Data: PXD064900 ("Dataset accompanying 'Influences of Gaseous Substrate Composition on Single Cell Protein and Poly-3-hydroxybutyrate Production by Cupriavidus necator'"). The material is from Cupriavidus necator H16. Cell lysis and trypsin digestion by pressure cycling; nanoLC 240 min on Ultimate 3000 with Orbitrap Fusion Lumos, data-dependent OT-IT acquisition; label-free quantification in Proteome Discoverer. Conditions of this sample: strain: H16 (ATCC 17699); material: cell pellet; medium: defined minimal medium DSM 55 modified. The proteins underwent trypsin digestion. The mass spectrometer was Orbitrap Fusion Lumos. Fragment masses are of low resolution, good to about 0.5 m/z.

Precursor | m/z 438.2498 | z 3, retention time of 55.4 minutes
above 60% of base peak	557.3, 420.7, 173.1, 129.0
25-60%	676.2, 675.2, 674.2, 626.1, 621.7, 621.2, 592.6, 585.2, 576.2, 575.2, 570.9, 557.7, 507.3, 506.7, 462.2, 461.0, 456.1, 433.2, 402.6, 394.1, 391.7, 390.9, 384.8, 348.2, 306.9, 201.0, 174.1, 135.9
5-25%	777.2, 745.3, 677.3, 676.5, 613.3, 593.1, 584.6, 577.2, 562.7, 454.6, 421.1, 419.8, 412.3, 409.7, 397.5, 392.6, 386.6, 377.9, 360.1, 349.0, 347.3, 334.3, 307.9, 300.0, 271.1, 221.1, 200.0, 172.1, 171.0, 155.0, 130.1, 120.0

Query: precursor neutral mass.
First m/z − 1.00728, then × 3: 1311.728 Da.

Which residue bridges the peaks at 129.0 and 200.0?
The gap comes to 71.0. The residue that fits is alanine (A), residue mass 71.0.

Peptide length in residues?
Its length is 13 residues.

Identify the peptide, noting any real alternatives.
AGATTERPLAGLR [very high, 99%]

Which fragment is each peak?
y7++ at 391.7, y9++ at 506.7, y10++ at 557.3, y11++ at 593.1, y12++ at 621.7, b2+ at 129.0, b3+ at 200.0